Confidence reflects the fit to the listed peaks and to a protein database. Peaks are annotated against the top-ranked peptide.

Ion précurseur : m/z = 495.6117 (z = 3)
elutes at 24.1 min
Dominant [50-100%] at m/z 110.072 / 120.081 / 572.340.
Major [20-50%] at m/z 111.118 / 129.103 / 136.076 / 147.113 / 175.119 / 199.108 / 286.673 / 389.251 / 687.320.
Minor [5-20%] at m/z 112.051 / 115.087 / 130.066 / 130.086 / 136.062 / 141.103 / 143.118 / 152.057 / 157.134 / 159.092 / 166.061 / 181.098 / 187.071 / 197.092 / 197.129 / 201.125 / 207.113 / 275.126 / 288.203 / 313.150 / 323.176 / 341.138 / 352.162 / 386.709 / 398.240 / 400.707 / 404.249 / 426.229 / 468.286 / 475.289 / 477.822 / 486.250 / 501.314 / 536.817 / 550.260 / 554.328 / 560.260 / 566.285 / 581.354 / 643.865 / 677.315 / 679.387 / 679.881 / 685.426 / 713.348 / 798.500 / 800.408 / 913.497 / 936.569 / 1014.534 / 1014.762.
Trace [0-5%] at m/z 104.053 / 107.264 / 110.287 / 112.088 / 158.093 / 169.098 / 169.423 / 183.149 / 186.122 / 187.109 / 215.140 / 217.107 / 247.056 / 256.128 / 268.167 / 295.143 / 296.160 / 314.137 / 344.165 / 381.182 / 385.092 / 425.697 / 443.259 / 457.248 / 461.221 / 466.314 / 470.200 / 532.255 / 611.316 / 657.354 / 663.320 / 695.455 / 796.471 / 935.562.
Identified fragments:
y1+ +K 147.113
y4+ +SGL 404.249
y5+ +A 475.289
y6+ +P 572.340
y6++ 286.673
y7+ +L 685.426
y8+ +L 798.500
y9+ +H 935.562
y9++ 468.286
y10++ +H 536.817
y12++ +DV 643.865
y13++ +A 679.387
b2+ +[Formyl]-VA 199.108
b3+ +D 314.137
b5+ +VH 550.260
b6+ +H 687.320
b6++ 344.165
b7+ +L 800.408
b7++ 400.707
b8+ +L 913.497
b8++ 457.248
y1-H2O+ 129.103
y1-NH3+ 130.086
y6-H2O+ 554.328
b2-H2O+ 181.098
b5-H2O+ 532.255
PA-CO internal 141.103
PA internal 169.098
AD internal 187.071
PAS internal 256.128
HH internal 275.126
PASG internal 313.150
DVH internal 352.162
immonium H 110.072
Suggested sequence: [Formyl]-VADVHHLLPASGLK 0.85 / none of these 0.15
Modifications: formylation on the N-terminus; Calculated monoisotopic mass: 1483.8147 Da; Explained intensity: 53%; Organism: Caulobacter vibrioides; Precursor neutral mass: 1483.813 Da; Order not shown by the fragments: S11-L13

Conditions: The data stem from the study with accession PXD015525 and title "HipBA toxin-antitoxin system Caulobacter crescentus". Sample origin: Caulobacter vibrioides NA1000. Recorded for this sample: strain: NA1000; material: cells; genotype: wild type; time: exponential phase; medium: PYE; extract: SCX fraction, IMAC phosphopeptide enrichment. The protein sample was treated with trypsin for digestion. The mass spectrometer used was Q Exactive, with HCD as the fragmentation method.